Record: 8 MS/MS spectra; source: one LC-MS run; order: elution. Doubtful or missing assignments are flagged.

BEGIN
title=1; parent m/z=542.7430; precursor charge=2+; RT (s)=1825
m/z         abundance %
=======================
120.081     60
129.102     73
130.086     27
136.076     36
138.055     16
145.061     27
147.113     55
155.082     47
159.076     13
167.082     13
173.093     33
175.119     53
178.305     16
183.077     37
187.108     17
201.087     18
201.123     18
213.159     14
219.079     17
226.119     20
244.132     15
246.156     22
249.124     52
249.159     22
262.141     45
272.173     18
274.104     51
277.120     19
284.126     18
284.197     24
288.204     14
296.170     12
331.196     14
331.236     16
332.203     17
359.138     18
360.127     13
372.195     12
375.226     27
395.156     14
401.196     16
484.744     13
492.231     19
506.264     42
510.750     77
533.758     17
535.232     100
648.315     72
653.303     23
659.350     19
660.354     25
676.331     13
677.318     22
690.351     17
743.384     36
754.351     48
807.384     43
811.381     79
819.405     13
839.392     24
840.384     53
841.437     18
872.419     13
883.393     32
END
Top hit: EAETM(+15.99)MLDK selected as M+1 - probable, 95%
PTMs: oxidation on M5
Molecular formula: C43H74N10O18S2
Bond coverage: 7 of 8
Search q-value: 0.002
Precursor neutral mass: 1083.471 Da (M+1 peak)
Order not fixed by the main ion series: E1-A2
Peaks accounted for: 129.102 is y1-H2O, 130.086 is y1-NH3, 147.113 is y1, 173.093 is a2, 183.077 is b2-H2O, 201.087 is b2, 244.132 is y2-H2O, 262.141 is y2, 375.226 is y3, 506.264 is y4, 653.303 is y5, 690.351 is y6-CH4SO, 754.351 is y6, 883.393 is y7

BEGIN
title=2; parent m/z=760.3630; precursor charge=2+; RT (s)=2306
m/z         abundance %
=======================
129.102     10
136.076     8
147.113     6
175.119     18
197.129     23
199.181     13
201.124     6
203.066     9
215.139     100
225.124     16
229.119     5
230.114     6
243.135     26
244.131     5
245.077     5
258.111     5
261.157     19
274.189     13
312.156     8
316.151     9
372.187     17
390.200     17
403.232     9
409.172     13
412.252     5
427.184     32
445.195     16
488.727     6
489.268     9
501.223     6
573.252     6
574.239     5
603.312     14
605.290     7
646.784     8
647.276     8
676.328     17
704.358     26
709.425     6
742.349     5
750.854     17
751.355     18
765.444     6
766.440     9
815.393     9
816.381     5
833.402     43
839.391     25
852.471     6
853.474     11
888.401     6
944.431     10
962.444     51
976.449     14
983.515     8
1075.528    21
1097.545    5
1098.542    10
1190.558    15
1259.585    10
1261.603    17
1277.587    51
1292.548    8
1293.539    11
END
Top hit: LIDSN(+0.98)HYASDEVR - uncertain, 60% or LIDSNHYASDEVR selected as M+1 - outside chance, 35%
Precursor neutral mass: 1518.711 Da
Peaks accounted for, assuming the first: 136.076 is imm. Y, 175.119 is y1, 199.181 is a2, 274.189 is y2, 403.232 is y3, 488.727 is y8^2, 605.290 is y5, 647.276 is y11^2, 676.328 is y6, 751.355 is prec-H2O^2, 839.391 is y7, 976.449 is y8, 1293.539 is y11

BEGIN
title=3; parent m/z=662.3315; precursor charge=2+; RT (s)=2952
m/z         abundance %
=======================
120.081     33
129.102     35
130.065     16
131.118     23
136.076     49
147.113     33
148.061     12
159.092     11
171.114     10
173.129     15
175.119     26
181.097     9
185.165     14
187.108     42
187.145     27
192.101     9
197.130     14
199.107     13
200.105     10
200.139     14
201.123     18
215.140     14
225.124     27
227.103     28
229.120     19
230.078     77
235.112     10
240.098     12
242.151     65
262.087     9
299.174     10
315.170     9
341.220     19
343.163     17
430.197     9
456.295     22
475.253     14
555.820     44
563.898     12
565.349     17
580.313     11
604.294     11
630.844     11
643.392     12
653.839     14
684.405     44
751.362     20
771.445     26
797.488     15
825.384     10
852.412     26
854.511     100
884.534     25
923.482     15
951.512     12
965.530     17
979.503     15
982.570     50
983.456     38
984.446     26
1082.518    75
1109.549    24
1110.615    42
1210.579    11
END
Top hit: IQVMTFEQAEK - secure, 99%
PTMs: none
Molecular formula: C58H94N14O19S
Precursor error: -4.2 ppm
Bond coverage: 8 of 10
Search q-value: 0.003
Precursor neutral mass: 1322.648 Da
Order not fixed by the main ion series: Q8-E10
Peaks accounted for: 120.081 is imm. F, 129.102 is y1-H2O, 147.113 is y1, 225.124 is b2-NH3, 242.151 is b2, 341.220 is b3, 475.253 is y4, 604.294 is y5, 751.362 is y6, 852.412 is y7, 983.456 is y8, 1082.518 is y9, 1210.579 is y10

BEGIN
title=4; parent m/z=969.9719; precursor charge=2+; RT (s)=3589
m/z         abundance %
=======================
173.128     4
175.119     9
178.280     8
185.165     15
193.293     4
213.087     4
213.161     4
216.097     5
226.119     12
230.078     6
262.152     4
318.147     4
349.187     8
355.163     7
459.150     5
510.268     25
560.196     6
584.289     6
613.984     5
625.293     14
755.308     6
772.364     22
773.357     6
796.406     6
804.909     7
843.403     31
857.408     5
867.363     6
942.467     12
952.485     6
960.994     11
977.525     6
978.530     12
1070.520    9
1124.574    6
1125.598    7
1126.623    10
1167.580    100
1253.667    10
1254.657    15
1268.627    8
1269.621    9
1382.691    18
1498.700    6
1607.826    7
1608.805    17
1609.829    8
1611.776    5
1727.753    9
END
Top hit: LVDGGDNTPQVAFDFTSR - secure, 99%
PTMs: none
Molecular formula: C84H127N23O30
Precursor error: +8.9 ppm
Bond coverage: 12 of 17
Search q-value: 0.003
Precursor neutral mass: 1937.929 Da
Order not fixed by the main ion series: L1-V2, D3-D6, F15-T16
Peaks accounted for: 175.119 is y1, 185.165 is a2, 213.161 is b2, 216.097 is internal NT, 226.119 is internal PQ, 230.078 is internal DN, 262.152 is y2, 510.268 is y4, 584.289 is y10^2, 625.293 is y5, 755.308 is b8-NH3, 772.364 is y6, 843.403 is y7, 942.467 is y8, 1070.520 is y9, 1167.580 is b12, 1268.627 is y11, 1269.621 is y11+i, 1382.691 is y12

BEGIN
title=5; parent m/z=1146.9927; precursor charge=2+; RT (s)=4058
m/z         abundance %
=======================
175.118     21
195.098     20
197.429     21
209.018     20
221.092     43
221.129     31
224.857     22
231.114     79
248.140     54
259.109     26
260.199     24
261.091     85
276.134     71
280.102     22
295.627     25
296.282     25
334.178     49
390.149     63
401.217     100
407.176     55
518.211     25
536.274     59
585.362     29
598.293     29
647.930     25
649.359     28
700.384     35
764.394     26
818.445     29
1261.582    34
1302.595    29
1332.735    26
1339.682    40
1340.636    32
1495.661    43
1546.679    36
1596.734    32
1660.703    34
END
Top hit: QFMEFDEDN(+0.98)SGDIDIM(+15.99)ELK - uncertain, 45% or QFMEFDEDNSGDIDIM(+15.99)ELK selected as M+1 - uncertain, 45%
Precursor neutral mass: 2291.971 Da
Peaks accounted for, assuming the first: 248.140 is a2, 259.109 is b2-NH3, 260.199 is y2, 276.134 is b2, 390.149 is b3-NH3, 407.176 is b3, 518.211 is b4-H2O, 536.274 is y4, 585.362 is y5-CH4SO, 649.359 is y5, 700.384 is y6-CH4SO, 764.394 is y6, 1495.661 is y13, 1546.679 is y14-CH4SO

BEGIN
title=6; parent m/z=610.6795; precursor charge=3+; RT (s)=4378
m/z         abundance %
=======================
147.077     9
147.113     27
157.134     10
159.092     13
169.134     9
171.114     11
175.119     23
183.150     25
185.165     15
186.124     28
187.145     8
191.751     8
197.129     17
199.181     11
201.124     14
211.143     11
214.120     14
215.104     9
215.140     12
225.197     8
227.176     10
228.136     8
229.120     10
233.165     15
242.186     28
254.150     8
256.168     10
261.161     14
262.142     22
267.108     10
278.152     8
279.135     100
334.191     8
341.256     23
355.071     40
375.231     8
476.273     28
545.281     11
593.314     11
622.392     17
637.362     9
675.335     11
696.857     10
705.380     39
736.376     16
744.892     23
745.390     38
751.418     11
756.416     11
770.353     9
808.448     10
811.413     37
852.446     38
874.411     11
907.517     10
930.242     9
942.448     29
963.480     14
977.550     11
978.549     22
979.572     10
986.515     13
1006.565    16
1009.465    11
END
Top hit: LKVPPSIN(+0.98)QFTQTLDK - uncertain, 55% or LKVPPSINQFTQTLDK selected as M+1 - outside chance, 25% or LKVPPSINQ(+0.98)FTQTLDK - outside chance, 5%
Precursor neutral mass: 1829.017 Da
Peaks accounted for, assuming the first: 147.113 is y1, 211.143 is b4-NH3^2, 242.186 is b2, 262.142 is y2, 341.256 is b3, 476.273 is y4, 622.392 is b6, 696.857 is y12^2, 705.380 is y6, 736.376 is y13-H2O^2, 745.390 is y13^2, 852.446 is y7, 963.480 is y8-NH3, 978.549 is b9

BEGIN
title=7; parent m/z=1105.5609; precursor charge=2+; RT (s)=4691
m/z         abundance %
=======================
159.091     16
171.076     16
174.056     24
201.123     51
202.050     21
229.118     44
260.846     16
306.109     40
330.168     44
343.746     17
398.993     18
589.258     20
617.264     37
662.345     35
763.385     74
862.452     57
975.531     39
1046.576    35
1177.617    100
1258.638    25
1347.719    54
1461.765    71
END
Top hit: DLMSWINGIMALVTSDELAK selected as M+3 - favoured, 80% or DLMSWIN(+0.98)GIMALVTSDELAK selected as M+2 - outside chance, 10%
Precursor neutral mass: 2209.107 Da (M+3 peak)
Peaks accounted for, assuming the first: 159.091 is imm. W, 201.123 is a2, 229.118 is b2, 763.385 is y7, 862.452 is y8, 975.531 is y9, 1046.576 is y10, 1177.617 is y11, 1347.719 is y13, 1461.765 is y14

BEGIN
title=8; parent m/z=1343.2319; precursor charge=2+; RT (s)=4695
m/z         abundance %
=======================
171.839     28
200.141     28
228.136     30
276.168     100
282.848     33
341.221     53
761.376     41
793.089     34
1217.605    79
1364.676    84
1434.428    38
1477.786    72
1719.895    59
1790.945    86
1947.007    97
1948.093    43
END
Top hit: LINIEGVGVAELLFNTIQAADIDTR - probable, 90%
PTMs: none
Molecular formula: C119H197N31O39
Precursor error: +4.0 ppm
Bond coverage: 9 of 24
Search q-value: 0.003
Precursor neutral mass: 2684.449 Da
Order not fixed by the main ion series: L1-N3, I4-V7, G8-V9, E11-L12, N15-Q18, A19-D23, T24-R25
Peaks accounted for: 200.141 is internal IN-CO, 228.136 is internal IN, 276.168 is y2, 341.221 is b3, 761.376 is y7, 1217.605 is y11, 1364.676 is y12, 1477.786 is y13, 1719.895 is y15, 1790.945 is y16, 1947.007 is y18

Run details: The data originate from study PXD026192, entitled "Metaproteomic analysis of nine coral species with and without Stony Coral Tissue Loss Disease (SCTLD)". Sample details: organism: Diploria labyrinthiformis; material: coral nubbin (tissue with skeleton). Digestion of the proteins employed trypsin. Spectra from Orbitrap Fusion Lumos.